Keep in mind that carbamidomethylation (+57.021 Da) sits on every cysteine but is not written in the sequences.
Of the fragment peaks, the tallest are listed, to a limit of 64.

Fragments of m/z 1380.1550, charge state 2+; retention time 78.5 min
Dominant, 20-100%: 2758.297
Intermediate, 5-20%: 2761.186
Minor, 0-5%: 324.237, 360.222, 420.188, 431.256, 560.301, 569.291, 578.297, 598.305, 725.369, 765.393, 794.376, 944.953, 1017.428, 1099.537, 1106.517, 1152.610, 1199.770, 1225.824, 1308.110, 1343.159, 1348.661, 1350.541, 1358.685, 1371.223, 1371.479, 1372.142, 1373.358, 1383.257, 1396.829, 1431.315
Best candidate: FLYMAVM(ox)VQEPTGGIAQEAEM(ox)ANVK [fairly high, 90%]
Elemental formula: C120H191N29O39S3 | Share of listed intensity explained: 8% | From protein: Complement C5 (C5, A0A674CVF2) | Neutral mass: 2758.295 Da | Order not shown by the fragments: F1-V6, M7-Q9, E10-I15, A16-E20, N23-K25
Fragment assignments: 360.222 -> y3, 431.256 -> y4, 578.297 -> y5, 725.369 -> b6, 1099.537 -> b9, 1106.517 -> y10

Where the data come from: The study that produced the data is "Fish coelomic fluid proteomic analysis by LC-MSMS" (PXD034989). The digesting enzyme was trypsin. The instrument was timsTOF Pro.